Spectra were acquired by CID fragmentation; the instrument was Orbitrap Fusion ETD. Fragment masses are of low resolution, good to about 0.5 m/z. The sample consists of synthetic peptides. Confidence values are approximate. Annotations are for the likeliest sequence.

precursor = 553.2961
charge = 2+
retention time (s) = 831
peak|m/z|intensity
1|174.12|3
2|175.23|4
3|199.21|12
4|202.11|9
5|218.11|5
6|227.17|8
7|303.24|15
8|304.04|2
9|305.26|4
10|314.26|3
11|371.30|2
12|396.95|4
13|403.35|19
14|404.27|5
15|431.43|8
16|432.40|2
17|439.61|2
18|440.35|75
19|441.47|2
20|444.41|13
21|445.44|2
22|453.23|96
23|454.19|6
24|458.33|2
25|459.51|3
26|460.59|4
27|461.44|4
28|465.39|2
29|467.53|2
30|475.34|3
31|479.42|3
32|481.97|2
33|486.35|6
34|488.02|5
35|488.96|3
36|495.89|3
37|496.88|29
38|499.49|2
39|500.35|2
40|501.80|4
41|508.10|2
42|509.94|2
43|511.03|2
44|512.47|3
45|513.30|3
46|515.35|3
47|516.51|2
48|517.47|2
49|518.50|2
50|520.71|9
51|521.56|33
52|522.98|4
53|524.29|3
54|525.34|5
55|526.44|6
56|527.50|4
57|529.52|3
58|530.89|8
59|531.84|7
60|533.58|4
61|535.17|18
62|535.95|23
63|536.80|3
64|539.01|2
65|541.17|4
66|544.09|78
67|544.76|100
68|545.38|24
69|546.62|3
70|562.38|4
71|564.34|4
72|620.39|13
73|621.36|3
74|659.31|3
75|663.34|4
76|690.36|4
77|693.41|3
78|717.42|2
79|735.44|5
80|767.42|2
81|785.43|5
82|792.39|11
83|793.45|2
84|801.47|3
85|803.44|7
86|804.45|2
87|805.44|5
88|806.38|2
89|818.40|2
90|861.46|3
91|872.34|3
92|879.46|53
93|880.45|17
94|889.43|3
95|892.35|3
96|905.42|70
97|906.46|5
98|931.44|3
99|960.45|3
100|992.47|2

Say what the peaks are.
175.23: y1 +R, 303.24: y2 +K, 620.39: y5 +STE, 735.44: y6 +D, 792.39: y7 +G, 879.46: y8 +S, 440.35: y8^2+, 992.47: y9 +L, 496.88: y9^2+, 227.17: b2 +LL, 314.26: b3 +S, 371.30: b4 +G, 486.35: b5 +D, 803.44: b8 +STE, 931.44: b9 +K, 515.35: y4-H2O, 717.42: y6-H2O, 861.46: y8-H2O, 785.43: b8-H2O, 199.21: a2, 544.09: prec-H2O^2+, 621.36: y5 isotope, 793.45: y7 isotope, 804.45: b8 isotope, 880.45: y8 isotope

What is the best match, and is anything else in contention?
1) LLSGDSTEKR (secure, 99%)

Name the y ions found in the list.
y1, y2, y5, y6, y7, y8 and y9.